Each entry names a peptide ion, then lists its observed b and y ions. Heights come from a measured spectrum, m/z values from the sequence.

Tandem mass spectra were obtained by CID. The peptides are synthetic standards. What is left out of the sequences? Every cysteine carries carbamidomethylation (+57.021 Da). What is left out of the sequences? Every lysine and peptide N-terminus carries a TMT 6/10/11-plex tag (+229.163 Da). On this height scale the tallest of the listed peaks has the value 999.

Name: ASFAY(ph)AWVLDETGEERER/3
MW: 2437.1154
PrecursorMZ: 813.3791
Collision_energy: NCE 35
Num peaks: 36
230.635 94 y3^2
295.156 16 y4^2
301.207 78 b1
304.162 16 y2
359.678 47 y5^2
388.239 62 b2
438.712 94 y7^2
460.263 47 y3
503.233 468 y8^2
535.308 62 b3
560.747 125 y9^2
589.305 47 y4
606.345 78 b4
617.289 234 y10^2
666.823 94 y11^2
718.348 94 y5
759.863 265 y12^2
775.369 453 y6
795.381 999 y13^2
849.375 94 b5
876.417 47 y7
916.896 47 y14^2
920.412 187 b6
952.415 62 y15^2
1005.460 78 y8
1025.949 78 y16^2
1067.988 109 b16^2
1069.465 109 y17^2
1106.491 140 b7
1120.487 47 y9
1132.509 172 b17^2
1205.559 94 b8
1233.571 31 y10
1318.643 31 b9
1433.670 94 b10
1562.713 31 b11

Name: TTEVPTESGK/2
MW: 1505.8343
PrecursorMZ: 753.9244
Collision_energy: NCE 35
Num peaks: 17
331.218 40 b1
376.276 50 y1
432.266 60 b2
433.297 80 y2
473.774 20 y7^2
520.329 180 y3
561.308 549 b3
649.372 60 y4
660.377 569 b4
847.472 999 y6
858.477 20 b6
946.541 250 y7
987.520 110 b7
1074.552 30 b8
1075.583 50 y8
1131.573 20 b9
1176.631 110 y9

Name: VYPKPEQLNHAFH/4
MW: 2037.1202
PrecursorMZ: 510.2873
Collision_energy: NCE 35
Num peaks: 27
156.077 40 y1
256.124 20 y4^2
303.145 30 y2
313.146 20 y5^2
329.239 30 b1
369.688 30 y6^2
374.182 50 y3
433.717 40 y7^2
473.810 999 b4^2
483.932 40 y10^3
492.302 120 b2
498.238 10 y8^2
546.765 130 y9^2
555.656 210 b10^3
570.637 30 y12^3
579.335 260 b11^3
586.858 270 b6^2
589.355 20 b3
625.284 100 y5
628.357 310 b12^3
650.887 340 b7^2
707.429 90 b8^2
738.368 50 y6
764.450 140 b9^2
773.920 10 y11^2
866.427 10 y7
1092.522 10 y9

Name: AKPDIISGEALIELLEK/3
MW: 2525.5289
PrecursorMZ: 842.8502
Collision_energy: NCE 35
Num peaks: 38
329.736 10 b2^2
376.276 280 y1
435.776 360 b4^2
487.310 90 y6^2
492.318 30 b5^2
505.318 649 y2
548.860 60 b6^2
592.376 50 b7^2
618.402 559 y3
620.887 50 b8^2
658.465 60 b2
685.408 300 b9^2
715.919 70 y11^2
720.927 619 b10^2
731.486 370 y4
755.518 20 b3
777.469 999 b11^2
834.011 260 b12^2
860.529 490 y5
870.545 50 b4
886.516 180 y14^2
898.532 819 b13^2
955.074 719 b14^2
973.613 310 y6
983.629 40 b5
1011.616 839 b15^2
1076.137 330 b16^2
1086.697 110 y7
1096.713 30 b6
1157.734 60 y8
1183.745 10 b7
1286.777 10 y9
1343.798 20 y10
1369.809 20 b9
1430.830 20 y11
1440.846 20 b10
1553.930 30 b11
1656.999 70 y13

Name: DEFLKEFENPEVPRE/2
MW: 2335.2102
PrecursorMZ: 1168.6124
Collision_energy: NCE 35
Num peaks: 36
345.197 95 b1
401.214 333 y3
474.240 190 b2
500.283 547 y4
621.308 190 b3
629.325 48 y5
684.384 71 b7^2
726.378 714 y6
734.392 166 b4
748.906 119 b8^2
801.920 190 y11^2
805.927 452 b9^2
840.421 999 y7
854.453 119 b10^2
858.462 95 y12^2
918.975 357 b11^2
931.996 761 y13^2
968.509 404 b12^2
969.464 214 y8
996.517 904 y14^2
1017.035 48 b13^2
1091.650 809 b5
1095.086 571 b14^2
1116.532 690 y9
1220.693 500 b6
1245.575 333 y10
1367.761 214 b7
1496.804 761 b8
1602.833 214 y11
1610.847 595 b9
1707.899 48 b10
1715.917 71 y12
1836.942 333 b11
1862.985 95 y13
1936.010 238 b12
1992.028 71 y14

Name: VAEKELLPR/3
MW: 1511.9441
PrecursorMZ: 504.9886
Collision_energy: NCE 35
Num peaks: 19
175.119 260 y1
272.172 160 y2
314.195 20 y5^2
329.239 170 b1
385.256 90 y3
400.276 130 b2
443.792 160 b4^2
492.824 380 y6^2
498.340 589 y4
508.313 180 b5^2
529.318 200 b3
557.345 300 y7^2
564.855 979 b6^2
592.864 280 y8^2
621.397 999 b7^2
627.382 40 y5
669.924 430 b8^2
984.640 10 y6
1184.720 20 y8

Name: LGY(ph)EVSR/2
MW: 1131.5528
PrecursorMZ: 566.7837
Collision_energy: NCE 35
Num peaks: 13
175.119 160 y1
245.635 10 y4^2
262.151 350 y2
343.254 420 b1
361.219 410 y3
400.276 100 b2
490.262 40 y4
643.305 130 b3
733.292 60 y5
772.348 889 b4
790.313 659 y6
871.416 999 b5
958.448 250 b6

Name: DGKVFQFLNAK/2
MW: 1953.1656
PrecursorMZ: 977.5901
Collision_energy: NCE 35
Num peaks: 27
345.197 536 b1
376.276 825 y1
402.219 58 b2
447.313 753 y2
475.287 14 y6^2
561.356 883 y3
567.340 43 b6^2
598.355 116 y8^2
640.874 203 b7^2
674.440 709 y4
697.416 333 b8^2
754.437 550 b9^2
759.477 898 b3
776.984 174 y9^2
821.508 912 y5
858.545 999 b4
949.567 666 y6
1005.613 420 b5
1096.635 825 y7
1133.672 637 b6
1195.704 362 y8
1280.740 333 b7
1393.824 391 b8
1507.867 116 b9
1552.962 116 y9
1578.904 188 b10
1609.983 203 y10